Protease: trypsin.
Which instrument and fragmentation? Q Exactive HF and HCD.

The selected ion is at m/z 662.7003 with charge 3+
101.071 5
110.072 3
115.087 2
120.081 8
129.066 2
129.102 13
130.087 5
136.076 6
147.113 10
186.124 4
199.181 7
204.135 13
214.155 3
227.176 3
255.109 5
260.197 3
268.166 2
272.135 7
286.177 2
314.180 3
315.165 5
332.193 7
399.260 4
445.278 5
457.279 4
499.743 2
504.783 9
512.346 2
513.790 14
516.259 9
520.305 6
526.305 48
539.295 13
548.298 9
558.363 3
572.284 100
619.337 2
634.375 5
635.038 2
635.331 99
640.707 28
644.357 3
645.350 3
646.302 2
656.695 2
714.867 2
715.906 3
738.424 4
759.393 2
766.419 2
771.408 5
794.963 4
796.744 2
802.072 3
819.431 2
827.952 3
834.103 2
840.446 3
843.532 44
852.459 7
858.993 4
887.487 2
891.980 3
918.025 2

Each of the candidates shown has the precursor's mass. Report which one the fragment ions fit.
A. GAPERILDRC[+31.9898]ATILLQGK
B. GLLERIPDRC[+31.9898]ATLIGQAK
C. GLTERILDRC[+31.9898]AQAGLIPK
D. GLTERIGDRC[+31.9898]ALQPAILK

A
b and y ions matched in the spectrum: 15 for A, 1 for B, 1 for C and 2 for D.

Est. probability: 90%
Peak annotations: a2+ (101.071), b2+ (129.066), y1-H2O+ (129.102), y1-NH3+ (130.087), y1+ (147.113), y2-H2O+ (186.124), int IL-CO (199.181), y2+ (204.135), int IL (227.176), int ATI-H2O (268.166), int DR (272.135), int ATI (286.177), y3-NH3+ (315.165), y3+ (332.193), int ATIL (399.260), y4+ (445.278), b9++ (504.783), y5+ (558.363), b10++ (572.284), p-H2O+++ (656.695), b13++ (714.867), y13++ (738.424), b14++ (771.408), b15++ (827.952), y8+ (843.532), b8+ (852.459), b16++ (891.980)